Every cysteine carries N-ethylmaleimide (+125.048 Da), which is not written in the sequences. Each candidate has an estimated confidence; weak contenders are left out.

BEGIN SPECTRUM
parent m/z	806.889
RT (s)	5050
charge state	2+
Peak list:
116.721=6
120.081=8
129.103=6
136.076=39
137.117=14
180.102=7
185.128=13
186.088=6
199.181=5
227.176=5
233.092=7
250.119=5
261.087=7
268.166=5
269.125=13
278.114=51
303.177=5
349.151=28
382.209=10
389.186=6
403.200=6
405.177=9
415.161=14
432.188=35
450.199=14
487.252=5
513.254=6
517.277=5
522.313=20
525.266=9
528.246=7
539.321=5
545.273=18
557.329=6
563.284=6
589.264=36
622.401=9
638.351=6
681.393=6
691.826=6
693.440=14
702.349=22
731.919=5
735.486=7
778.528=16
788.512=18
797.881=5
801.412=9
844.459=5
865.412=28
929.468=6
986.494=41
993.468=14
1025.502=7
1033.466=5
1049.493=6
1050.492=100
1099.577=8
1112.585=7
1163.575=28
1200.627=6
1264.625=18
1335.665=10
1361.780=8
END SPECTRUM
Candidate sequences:
#1 YNATIGQYIGEM[Oxidation]AR[Label:13C(6)15N(4)], probability 99%
Mods: oxidation on M12 and a heavy SILAC label on R14
Calculated mass: 1611.7591 Da
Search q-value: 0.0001
Protein: long-chain-fatty-acid--CoA ligase (Fatp1, E1JHE4)
Explained peaks: Imm-Y (136.076); y1 (185.128); int NA (186.088); a2 (250.119); b2-NH3 (261.087); b2 (278.114); b3 (349.151); y3 (403.200); b4-H2O (432.188); b4 (450.199); y5-CH4SO (525.266); b5-H2O (545.273); b5 (563.284); y5 (589.264); y6-CH4SO (638.351); y6 (702.349); parent-H2O^2+ (797.881); y7-CH4SO (801.412); y7 (865.412); y8-CH4SO (929.468); y9-CH4SO (986.494); y8 (993.468); y9-NH3 (1033.466); y9 (1050.492); y10-CH4SO (1099.577); y10 (1163.575); y11-CH4SO (1200.627); y11 (1264.625); y12 (1335.665)

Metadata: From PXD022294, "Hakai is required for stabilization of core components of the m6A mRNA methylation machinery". The biological source of the sample is Drosophila melanogaster. Sample details: strain: S2R+; material: cells; silac mix: Hakai knockdown (heavy) vs lacZ control knockdown (light), forward. Protein digestion was performed with trypsin. Spectra from Q Exactive Plus, fragmentation method HCD.